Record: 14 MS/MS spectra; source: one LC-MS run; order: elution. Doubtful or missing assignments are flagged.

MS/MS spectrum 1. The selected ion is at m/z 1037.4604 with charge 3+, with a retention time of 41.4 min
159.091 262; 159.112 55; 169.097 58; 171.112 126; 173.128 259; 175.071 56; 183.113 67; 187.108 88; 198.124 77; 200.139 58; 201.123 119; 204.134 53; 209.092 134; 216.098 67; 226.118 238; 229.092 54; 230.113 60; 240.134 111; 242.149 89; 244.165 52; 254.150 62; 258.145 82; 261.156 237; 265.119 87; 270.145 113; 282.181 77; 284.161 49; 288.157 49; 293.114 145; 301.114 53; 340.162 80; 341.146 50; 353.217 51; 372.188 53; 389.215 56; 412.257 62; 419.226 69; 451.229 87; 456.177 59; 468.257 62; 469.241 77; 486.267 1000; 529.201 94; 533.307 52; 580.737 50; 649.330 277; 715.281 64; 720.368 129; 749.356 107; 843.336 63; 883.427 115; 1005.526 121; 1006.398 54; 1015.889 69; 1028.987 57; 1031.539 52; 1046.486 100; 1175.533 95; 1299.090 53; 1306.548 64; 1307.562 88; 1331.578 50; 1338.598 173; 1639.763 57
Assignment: NNDGQWQYATAGYTTVYEYYAYPQNK picked at isotope +2 [almost certain]
Assignments: [(261.16, "y2"), (389.22, "y3"), (486.27, "y4"), (649.33, "y5"), (720.37, "y6"), (883.43, "y7"), (1046.49, "y8"), (1175.53, "y9"), (1338.60, "y10"), (1639.76, "y13"), (229.09, "b2"), (529.20, "b5"), (715.28, "b6"), (843.34, "b7"), (1006.40, "b8"), (1306.55, "b12"), (372.19, "y3-17"), (468.26, "y4-18"), (469.24, "y4-17"), (173.13, "int(TV-28)"), (183.11, "int(TV-18)"), (198.12, "int(PQ-28)"), (201.12, "int(TV)"), (226.12, "int(PQ)"), (230.11, "int(TAG)"), (265.12, "int(YT)"), (293.11, "int(YE)"), (301.11, "int(DGQ)"), (340.16, "int(PQN)"), (456.18, "int(YEY)"), (159.09, "immonium W"), (1307.56, "b12 isotope")]

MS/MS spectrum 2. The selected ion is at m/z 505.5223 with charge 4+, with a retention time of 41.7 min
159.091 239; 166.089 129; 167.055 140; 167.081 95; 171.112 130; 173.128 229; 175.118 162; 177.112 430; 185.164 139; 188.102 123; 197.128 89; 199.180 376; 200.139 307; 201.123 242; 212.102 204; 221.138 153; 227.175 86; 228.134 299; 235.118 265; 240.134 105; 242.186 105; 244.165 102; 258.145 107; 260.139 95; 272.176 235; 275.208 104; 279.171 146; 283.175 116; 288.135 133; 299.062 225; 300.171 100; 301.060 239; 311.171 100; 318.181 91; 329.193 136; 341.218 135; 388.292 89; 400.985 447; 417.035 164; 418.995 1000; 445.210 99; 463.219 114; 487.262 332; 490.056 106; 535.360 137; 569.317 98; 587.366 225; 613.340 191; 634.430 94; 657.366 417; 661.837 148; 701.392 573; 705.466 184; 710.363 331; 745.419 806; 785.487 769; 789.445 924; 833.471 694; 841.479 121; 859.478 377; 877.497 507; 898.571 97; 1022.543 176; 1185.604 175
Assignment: VTWIVPHYYPFKPQSR picked at isotope +1 [almost certain]
Assignments: [(175.12, "y1"), (487.26, "y4"), (859.48, "y7"), (1022.54, "y8"), (1185.60, "y9"), (661.84, "y10^2+"), (710.36, "y11^2+"), (201.12, "b2"), (833.47, "b7"), (173.13, "a2"), (159.09, "immonium W")]

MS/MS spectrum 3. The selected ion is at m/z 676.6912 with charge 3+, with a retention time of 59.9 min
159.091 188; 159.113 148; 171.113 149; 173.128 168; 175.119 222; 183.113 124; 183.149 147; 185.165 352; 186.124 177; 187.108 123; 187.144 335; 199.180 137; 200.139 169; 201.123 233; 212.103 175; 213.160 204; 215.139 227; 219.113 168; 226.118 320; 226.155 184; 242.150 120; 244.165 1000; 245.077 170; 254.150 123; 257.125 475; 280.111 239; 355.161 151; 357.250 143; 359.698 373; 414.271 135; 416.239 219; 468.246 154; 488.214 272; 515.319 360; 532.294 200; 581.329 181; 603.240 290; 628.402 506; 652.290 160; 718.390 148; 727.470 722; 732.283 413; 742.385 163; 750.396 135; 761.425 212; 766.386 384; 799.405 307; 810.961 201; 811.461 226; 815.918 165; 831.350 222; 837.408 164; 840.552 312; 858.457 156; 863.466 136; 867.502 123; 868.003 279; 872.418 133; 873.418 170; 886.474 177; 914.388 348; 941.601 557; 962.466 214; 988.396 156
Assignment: [+57.0215]-AQPGFGEDEVTIVLTGLPK [more likely than not]
Assignments: [(244.17, "y2"), (357.25, "y3"), (414.27, "y4"), (515.32, "y5"), (628.40, "y6"), (727.47, "y7"), (840.55, "y8"), (941.60, "y9"), (886.47, "y17^2+"), (257.13, "b2"), (988.40, "b9"), (226.16, "y2-18"), (488.21, "int(PGFGE)"), (603.24, "int(PGFGED)")]

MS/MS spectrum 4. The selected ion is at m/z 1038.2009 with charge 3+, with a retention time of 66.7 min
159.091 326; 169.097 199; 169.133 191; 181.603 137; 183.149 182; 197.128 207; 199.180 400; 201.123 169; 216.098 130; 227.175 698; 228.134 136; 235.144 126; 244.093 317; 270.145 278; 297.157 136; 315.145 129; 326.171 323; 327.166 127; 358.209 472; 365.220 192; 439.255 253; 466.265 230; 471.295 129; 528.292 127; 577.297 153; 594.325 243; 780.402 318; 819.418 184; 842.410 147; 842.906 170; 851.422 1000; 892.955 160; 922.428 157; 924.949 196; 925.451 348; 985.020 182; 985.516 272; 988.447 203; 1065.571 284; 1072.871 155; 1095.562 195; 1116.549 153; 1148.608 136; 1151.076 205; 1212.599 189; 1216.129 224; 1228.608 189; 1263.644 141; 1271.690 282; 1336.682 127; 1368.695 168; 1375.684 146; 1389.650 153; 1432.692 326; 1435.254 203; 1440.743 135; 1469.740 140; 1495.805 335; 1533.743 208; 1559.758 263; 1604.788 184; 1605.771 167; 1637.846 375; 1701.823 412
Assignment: DQPVELLQTSLTNLGIC[+57.0215]IKGGNC[+57.0215]ELPNK picked at isotope +1 [highly likely]
Assignments: [(358.21, "y3"), (471.30, "y4"), (988.45, "y9"), (1116.55, "y10"), (1389.65, "y12"), (1559.76, "y14"), (780.40, "y14^2+"), (1336.68, "y24^2+"), (244.09, "b2"), (1212.60, "y11-17"), (1263.64, "y23-17^2+"), (1368.70, "b25-18^2+"), (216.10, "a2")]

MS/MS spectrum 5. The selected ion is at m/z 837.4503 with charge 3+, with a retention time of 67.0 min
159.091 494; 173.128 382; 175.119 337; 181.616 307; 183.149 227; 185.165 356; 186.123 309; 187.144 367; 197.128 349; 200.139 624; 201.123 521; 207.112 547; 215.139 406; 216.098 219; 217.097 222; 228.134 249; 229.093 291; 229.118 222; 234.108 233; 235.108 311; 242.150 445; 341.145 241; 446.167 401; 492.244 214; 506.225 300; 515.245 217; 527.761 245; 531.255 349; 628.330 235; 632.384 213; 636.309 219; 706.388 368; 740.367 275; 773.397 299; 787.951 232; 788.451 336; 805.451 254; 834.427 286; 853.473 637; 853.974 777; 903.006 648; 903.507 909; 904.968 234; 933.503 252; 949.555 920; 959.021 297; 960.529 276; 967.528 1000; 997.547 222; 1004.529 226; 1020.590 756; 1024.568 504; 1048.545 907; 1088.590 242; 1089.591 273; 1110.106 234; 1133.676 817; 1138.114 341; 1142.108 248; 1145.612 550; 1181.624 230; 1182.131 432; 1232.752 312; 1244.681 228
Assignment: FSGGNLEVMNDLVLAGFLGRKSGK picked at isotope +1 [almost certain]
Assignments: [(632.38, "y6"), (949.56, "y9"), (1020.59, "y10"), (1133.68, "y11"), (1232.75, "y12"), (787.95, "y15^2+"), (853.47, "y16^2+"), (903.01, "y17^2+"), (967.53, "y18^2+"), (1138.11, "y22^2+"), (1181.62, "y23^2+"), (235.11, "b2"), (186.12, "y2-18"), (959.02, "y18-17^2+"), (217.10, "b2-18"), (446.17, "b5-17"), (207.11, "a2"), (229.09, "int(GGN)"), (242.15, "int(LAG)"), (788.45, "y15^2+ isotope"), (853.97, "y16^2+ isotope"), (903.51, "y17^2+ isotope"), (1182.13, "y23^2+ isotope")]

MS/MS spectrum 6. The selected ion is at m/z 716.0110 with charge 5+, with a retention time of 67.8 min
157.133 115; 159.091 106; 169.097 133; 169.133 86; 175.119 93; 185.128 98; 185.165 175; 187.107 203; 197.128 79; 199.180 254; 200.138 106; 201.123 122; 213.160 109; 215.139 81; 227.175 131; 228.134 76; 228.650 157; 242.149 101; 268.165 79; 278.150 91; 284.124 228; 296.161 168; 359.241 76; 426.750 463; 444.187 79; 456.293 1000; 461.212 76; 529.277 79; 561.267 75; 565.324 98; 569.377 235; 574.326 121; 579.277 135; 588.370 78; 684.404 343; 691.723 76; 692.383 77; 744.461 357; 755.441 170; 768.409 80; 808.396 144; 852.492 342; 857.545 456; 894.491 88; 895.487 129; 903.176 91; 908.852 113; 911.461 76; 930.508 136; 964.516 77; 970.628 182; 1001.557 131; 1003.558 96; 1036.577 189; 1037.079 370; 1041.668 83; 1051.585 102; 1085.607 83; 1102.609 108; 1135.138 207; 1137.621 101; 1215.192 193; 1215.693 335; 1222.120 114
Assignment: LLTQ[+0.9840]ARPQLDVFLKYAKVELTPPTPADIPAIR [about even]; else LLTQARPQ[+0.9840]LDVFLKYAKVELTPPTPADIPAIR [about even]
The fragments leave the site open.
Assignments, assuming the first: [(175.12, "y1"), (359.24, "y3"), (456.29, "y4"), (228.65, "y4^2+"), (569.38, "y5"), (755.44, "y7"), (852.49, "y8"), (426.75, "y8^2+"), (574.33, "y11^2+"), (227.18, "b2"), (684.40, "b6"), (1137.62, "b10"), (692.38, "b12^2+"), (1215.19, "b21^2+"), (908.85, "b24^3+"), (565.32, "y11-18^2+"), (199.18, "a2"), (278.15, "int(TPP-18)"), (284.12, "int(PAD)"), (296.16, "int(TPP)"), (579.28, "int(PPTPAD)"), (1215.69, "b21^2+ isotope")]

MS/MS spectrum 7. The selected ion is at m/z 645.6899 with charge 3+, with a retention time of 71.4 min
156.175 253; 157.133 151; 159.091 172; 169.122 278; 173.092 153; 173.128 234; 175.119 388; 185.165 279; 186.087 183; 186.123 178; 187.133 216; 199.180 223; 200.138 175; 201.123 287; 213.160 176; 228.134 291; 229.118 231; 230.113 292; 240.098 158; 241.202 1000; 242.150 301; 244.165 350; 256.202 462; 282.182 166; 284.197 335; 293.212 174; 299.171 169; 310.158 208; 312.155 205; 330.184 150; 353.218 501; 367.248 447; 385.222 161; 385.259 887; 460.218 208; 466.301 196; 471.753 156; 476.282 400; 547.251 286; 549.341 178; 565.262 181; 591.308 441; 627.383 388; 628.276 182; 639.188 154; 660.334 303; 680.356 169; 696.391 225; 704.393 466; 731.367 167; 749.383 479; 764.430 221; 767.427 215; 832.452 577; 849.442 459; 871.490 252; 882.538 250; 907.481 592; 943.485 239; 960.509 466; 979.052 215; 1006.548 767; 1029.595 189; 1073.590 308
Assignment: [+57.0215]-TATFSIAILQQIDTSIR [about even]
Assignments: [(175.12, "y1"), (476.28, "y4"), (591.31, "y5"), (704.39, "y6"), (832.45, "y7"), (960.51, "y8"), (1073.59, "y9"), (230.11, "b2"), (565.26, "b5"), (749.38, "b7"), (943.49, "y8-17"), (471.75, "y8-18^2+"), (460.22, "b4-18"), (547.25, "b5-18"), (660.33, "b6-18"), (731.37, "b7-18")]

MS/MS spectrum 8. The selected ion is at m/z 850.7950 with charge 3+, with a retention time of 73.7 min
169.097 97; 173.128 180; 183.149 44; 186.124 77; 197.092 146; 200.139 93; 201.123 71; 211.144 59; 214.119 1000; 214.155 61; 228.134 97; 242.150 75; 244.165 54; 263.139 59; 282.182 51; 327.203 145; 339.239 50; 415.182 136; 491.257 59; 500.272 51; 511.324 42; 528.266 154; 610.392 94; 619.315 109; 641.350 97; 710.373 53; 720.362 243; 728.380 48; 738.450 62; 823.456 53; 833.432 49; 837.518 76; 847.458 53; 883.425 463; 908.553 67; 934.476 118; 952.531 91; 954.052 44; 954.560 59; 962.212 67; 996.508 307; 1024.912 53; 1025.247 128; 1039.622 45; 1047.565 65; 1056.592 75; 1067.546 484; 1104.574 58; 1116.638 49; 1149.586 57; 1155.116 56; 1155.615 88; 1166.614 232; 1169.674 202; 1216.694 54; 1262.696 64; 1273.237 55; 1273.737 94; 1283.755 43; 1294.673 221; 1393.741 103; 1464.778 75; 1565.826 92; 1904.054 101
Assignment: [+57.0215]-IATDTSLRYAIQLITTANLVC[+57.0215]R [less likely]
Assignments: [(833.43, "y7"), (934.48, "y8"), (1047.57, "y9"), (1104.57, "y19^2+"), (1155.12, "y20^2+"), (242.15, "b2"), (1149.59, "b10"), (1262.70, "b11"), (214.16, "a2"), (1155.62, "y20^2+ isotope")]

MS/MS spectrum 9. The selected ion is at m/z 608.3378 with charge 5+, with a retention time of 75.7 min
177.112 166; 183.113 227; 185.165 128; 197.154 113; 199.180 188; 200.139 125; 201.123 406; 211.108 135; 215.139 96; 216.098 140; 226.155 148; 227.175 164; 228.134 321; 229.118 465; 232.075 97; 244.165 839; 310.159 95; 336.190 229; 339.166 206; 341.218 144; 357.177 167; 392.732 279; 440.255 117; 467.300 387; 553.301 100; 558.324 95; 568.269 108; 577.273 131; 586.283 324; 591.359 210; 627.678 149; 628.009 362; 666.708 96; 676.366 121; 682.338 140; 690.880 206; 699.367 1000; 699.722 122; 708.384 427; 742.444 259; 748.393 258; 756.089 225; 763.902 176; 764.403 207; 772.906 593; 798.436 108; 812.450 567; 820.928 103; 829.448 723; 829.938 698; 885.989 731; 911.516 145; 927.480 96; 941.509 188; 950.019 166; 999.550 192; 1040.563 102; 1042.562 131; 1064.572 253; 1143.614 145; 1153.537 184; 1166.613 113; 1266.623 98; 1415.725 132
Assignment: LDDKNLLVEVQLLESK[+57.0215]TYHALSNLPK [more likely than not]
Assignments: [(244.17, "y2"), (558.32, "y5"), (742.44, "y7"), (440.26, "y8^2+"), (1042.56, "y9"), (1143.61, "y10"), (708.38, "y12^2+"), (772.91, "y13^2+"), (829.45, "y14^2+"), (553.30, "y14^3+"), (885.99, "y15^2+"), (950.02, "y16^2+"), (999.55, "y17^2+"), (666.71, "y17^3+"), (229.12, "b2"), (586.28, "b5"), (699.37, "b6"), (812.45, "b7"), (911.52, "b8"), (1040.56, "b9"), (226.16, "y2-18"), (763.90, "y13-18^2+"), (820.93, "y14-17^2+"), (941.51, "y16-17^2+"), (211.11, "b2-18"), (568.27, "b5-18"), (682.34, "b6-17"), (201.12, "a2"), (199.18, "int(LL-28)"), (200.14, "int(NL-28)"), (227.18, "int(LL)"), (228.13, "int(NL)"), (339.17, "int(EVQ-18)"), (341.22, "int(NLL)"), (357.18, "int(EVQ)"), (764.40, "y13-18^2+ isotope")]

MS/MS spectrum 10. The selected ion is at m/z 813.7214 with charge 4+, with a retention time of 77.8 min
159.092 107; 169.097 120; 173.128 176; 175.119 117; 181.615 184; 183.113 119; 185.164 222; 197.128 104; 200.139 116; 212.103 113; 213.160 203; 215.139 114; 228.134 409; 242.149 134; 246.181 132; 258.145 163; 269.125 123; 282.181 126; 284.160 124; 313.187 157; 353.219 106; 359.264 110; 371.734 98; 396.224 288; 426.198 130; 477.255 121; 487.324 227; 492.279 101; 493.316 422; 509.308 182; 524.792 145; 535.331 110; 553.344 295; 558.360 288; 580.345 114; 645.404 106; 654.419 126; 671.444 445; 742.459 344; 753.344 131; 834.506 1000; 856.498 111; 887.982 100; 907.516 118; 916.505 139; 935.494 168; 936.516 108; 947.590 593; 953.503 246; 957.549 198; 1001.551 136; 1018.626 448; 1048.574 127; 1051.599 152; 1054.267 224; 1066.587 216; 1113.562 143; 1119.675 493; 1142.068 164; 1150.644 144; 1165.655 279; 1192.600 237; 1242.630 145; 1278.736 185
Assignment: [+57.0215]-LGPALATGNTIVLKPAEQTSLTALYIAQLVK [more likely than not]
Assignments: [(246.18, "y2"), (359.26, "y3"), (487.32, "y4"), (558.36, "y5"), (671.44, "y6"), (834.51, "y7"), (947.59, "y8"), (1018.63, "y9"), (1119.68, "y10"), (228.13, "b2"), (396.22, "b4"), (509.31, "b5"), (580.35, "b6"), (953.50, "b10"), (1066.59, "b11"), (1165.66, "b12"), (1278.74, "b13"), (654.42, "y6-17"), (935.49, "b10-18"), (1048.57, "b11-18"), (907.52, "b18-18^2+"), (1001.55, "b20-18^2+"), (200.14, "a2"), (169.10, "int(PA)"), (185.16, "int(IV-28)"), (197.13, "int(TI-18)"), (213.16, "int(IV)"), (215.14, "int(TI)"), (242.15, "int(QL)"), (282.18, "int(PAL)"), (313.19, "int(IAQ)"), (353.22, "int(PALA)"), (426.20, "int(PAEQ)")]

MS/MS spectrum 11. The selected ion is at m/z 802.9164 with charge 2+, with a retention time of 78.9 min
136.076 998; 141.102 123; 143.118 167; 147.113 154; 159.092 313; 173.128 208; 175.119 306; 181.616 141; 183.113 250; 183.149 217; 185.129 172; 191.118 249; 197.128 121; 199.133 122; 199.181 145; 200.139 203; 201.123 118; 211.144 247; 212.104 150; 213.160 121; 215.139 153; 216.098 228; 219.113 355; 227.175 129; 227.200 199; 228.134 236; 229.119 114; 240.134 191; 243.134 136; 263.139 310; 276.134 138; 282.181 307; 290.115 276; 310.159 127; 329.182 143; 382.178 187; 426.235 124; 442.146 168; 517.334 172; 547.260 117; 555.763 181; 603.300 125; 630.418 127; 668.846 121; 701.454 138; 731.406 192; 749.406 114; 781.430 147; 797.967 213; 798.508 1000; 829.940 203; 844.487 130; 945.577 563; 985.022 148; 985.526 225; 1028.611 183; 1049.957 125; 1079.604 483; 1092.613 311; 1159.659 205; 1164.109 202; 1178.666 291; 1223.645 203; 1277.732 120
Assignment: AFYMM[+15.9949]FPALGSLLK [almost certain]
Assignments: [(147.11, "y1"), (517.33, "y5"), (630.42, "y6"), (701.45, "y7"), (798.51, "y8"), (945.58, "y9"), (1092.61, "y10"), (1223.65, "y11"), (219.11, "b2"), (382.18, "b3"), (1028.61, "y10-64"), (1159.66, "y11-64"), (191.12, "a2"), (282.18, "int(PAL)"), (329.18, "int(ALGS)"), (426.24, "int(PALGS)"), (442.15, "int(YMM[+15.9949])"), (136.08, "immonium Y")]

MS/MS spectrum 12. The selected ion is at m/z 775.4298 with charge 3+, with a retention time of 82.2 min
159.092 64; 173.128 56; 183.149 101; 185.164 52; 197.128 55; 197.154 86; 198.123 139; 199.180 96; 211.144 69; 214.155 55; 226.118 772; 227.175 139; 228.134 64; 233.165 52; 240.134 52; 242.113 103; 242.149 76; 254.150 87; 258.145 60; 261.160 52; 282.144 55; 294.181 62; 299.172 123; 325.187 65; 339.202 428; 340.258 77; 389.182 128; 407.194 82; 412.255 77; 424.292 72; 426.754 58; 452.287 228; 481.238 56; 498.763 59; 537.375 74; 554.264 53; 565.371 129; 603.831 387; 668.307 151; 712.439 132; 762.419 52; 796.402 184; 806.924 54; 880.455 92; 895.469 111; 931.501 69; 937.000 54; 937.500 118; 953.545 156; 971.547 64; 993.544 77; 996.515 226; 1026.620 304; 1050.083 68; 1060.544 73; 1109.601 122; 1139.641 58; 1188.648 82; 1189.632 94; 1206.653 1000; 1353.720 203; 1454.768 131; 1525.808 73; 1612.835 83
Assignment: PQILLFSATFPLTVKNFMEK [almost certain]
Assignments: [(407.19, "y3"), (554.26, "y4"), (668.31, "y5"), (796.40, "y6"), (895.47, "y7"), (996.52, "y8"), (498.76, "y8^2+"), (1109.60, "y9"), (1206.65, "y10"), (603.83, "y10^2+"), (1353.72, "y11"), (1454.77, "y12"), (1525.81, "y13"), (1612.84, "y14"), (806.92, "y14^2+"), (880.46, "y15^2+"), (937.00, "y16^2+"), (993.54, "y17^2+"), (1050.08, "y18^2+"), (226.12, "b2"), (339.20, "b3"), (452.29, "b4"), (565.37, "b5"), (712.44, "b6"), (971.55, "b9"), (258.15, "y2-18"), (389.18, "y3-18"), (1188.65, "y10-18"), (1189.63, "y10-17"), (953.55, "b9-18"), (198.12, "a2"), (424.29, "a4"), (537.38, "a5"), (183.15, "int(PL-28)"), (199.18, "int(IL-28)"), (211.14, "int(PL)"), (214.16, "int(QI-28)"), (227.18, "int(IL)"), (233.17, "int(LF-28)"), (242.15, "int(QI)"), (261.16, "int(LF)"), (340.26, "int(ILL)"), (937.50, "y16^2+ isotope")]

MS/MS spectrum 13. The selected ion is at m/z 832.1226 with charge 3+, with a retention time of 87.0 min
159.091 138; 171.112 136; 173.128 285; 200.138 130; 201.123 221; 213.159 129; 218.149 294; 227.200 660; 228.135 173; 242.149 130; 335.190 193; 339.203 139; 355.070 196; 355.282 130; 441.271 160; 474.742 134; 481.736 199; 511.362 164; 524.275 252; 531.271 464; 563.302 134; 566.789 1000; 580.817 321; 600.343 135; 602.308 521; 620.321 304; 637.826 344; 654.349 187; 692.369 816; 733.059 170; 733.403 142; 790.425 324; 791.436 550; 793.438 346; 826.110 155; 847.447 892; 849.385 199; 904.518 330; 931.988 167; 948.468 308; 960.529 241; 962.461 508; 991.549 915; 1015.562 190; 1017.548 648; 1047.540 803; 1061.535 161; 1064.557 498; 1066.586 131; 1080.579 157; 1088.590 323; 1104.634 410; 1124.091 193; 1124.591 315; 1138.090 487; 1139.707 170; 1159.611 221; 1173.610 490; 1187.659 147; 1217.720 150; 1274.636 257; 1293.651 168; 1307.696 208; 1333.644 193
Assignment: [+42.0106]-SFTLTNKNVIFVAGLGGIGLDTSK [about even]; else SFTLTNK[+42.0106]NVIFVAGLGGIGLDTSK [less likely]
The fragments leave the site open.
Assignments, assuming the first: [(335.19, "y3"), (563.30, "y5"), (620.32, "y6"), (733.40, "y7"), (790.43, "y8"), (847.45, "y9"), (960.53, "y10"), (1017.55, "y11"), (1088.59, "y12"), (1187.66, "y13"), (948.47, "b8"), (474.74, "b8^2+"), (1047.54, "b9"), (524.28, "b9^2+"), (580.82, "b10^2+"), (1307.70, "b11"), (654.35, "b11^2+"), (1080.58, "b21^2+"), (159.09, "y3-18^2+"), (602.31, "y6-18"), (826.11, "p-18^3+"), (228.14, "int(VAG)"), (242.15, "int(AGL)")]

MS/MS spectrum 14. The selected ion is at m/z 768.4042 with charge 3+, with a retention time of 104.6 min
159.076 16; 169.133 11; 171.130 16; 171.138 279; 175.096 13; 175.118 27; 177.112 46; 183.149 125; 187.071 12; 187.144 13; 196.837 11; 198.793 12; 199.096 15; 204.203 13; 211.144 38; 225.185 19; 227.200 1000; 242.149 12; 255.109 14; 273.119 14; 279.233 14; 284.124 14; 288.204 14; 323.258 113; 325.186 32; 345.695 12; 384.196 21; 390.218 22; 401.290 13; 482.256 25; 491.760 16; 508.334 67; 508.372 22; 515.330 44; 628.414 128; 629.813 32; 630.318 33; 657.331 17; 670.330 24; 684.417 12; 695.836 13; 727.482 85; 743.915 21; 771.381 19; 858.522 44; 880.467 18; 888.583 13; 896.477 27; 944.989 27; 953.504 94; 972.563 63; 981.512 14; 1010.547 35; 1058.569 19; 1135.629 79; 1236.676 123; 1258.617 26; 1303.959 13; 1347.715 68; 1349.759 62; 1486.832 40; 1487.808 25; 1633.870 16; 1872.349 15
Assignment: ADPINSAFHLTYNMVLNLLR picked at isotope +1 [almost certain]
Assignments: [(175.12, "y1"), (288.20, "y2"), (401.29, "y3"), (515.33, "y4"), (628.41, "y5"), (727.48, "y6"), (858.52, "y7"), (972.56, "y8"), (1135.63, "y9"), (1236.68, "y10"), (1349.76, "y11"), (1486.83, "y12"), (743.92, "y12^2+"), (896.48, "y15^2+"), (953.50, "y16^2+"), (1058.57, "y18^2+"), (187.07, "b2"), (284.12, "b3"), (944.99, "y16-17^2+"), (159.08, "a2"), (255.11, "int(NSA-18)"), (273.12, "int(NSA)"), (325.19, "int(PIN)")]

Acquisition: Organism(s): Drosophila melanogaster. Sample conditions: material: ovary; genotype: transgenic Zucchini-TurboID; treatment: bait: Zucchini-TurboID; extract: streptavidin-enriched biotinylated peptides. Protease: trypsin. Spectra were recorded on Orbitrap Eclipse using HCD fragmentation.